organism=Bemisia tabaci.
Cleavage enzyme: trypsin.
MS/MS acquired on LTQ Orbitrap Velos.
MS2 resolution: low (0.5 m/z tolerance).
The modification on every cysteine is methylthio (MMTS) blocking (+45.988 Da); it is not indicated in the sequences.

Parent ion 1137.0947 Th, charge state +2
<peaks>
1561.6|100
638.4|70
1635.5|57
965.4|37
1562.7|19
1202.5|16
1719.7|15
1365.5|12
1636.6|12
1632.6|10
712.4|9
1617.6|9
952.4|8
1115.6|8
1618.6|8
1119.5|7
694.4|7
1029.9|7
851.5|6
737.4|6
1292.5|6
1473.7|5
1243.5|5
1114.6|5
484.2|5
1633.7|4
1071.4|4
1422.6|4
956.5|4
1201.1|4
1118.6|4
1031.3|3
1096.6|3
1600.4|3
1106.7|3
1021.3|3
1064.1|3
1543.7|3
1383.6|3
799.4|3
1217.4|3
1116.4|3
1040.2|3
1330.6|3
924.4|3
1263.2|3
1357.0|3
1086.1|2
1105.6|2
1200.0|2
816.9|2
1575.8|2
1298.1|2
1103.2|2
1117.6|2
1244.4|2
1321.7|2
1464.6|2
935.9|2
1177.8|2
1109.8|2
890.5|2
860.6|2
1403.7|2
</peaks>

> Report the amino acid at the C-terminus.
Arginine (R).

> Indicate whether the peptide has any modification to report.
No, there is none to report.

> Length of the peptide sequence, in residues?
It contains 21 residues.

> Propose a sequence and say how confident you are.
* DVEPISAPVYSYTNVPGPLVR 0.99

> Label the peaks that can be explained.
484.2 [y4] | 638.4 [y6] | 694.4 [b7-H2O] | 712.4 [b7] | 737.4 [y7] | 816.9 [y15^2] | 952.4 [y9] | 965.4 [y18^2] | 1029.9 [y19^2] | 1071.4 [b10] | 1115.6 [y10] | 1116.4 [y10 13C] | 1202.5 [y11] | 1365.5 [y12] | 1422.6 [b13] | 1464.6 [y13] | 1543.7 [y14-H2O] | 1561.6 [y14] | 1562.7 [y14 13C] | 1617.6 [b15-H2O] | 1632.6 [y15] | 1633.7 [y15 13C] | 1635.5 [b15] | 1636.6 [b15 13C] | 1719.7 [y16]

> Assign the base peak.
m/z 1561.6 corresponds to y14, i.e. the last 14 residues (PVYSYTNVPGPLVR), charge 1+.

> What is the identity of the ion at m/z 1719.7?
The annotation at m/z 1719.7 is y16, which stands for the last 16 residues (SAPVYSYTNVPGPLVR), charge 1+.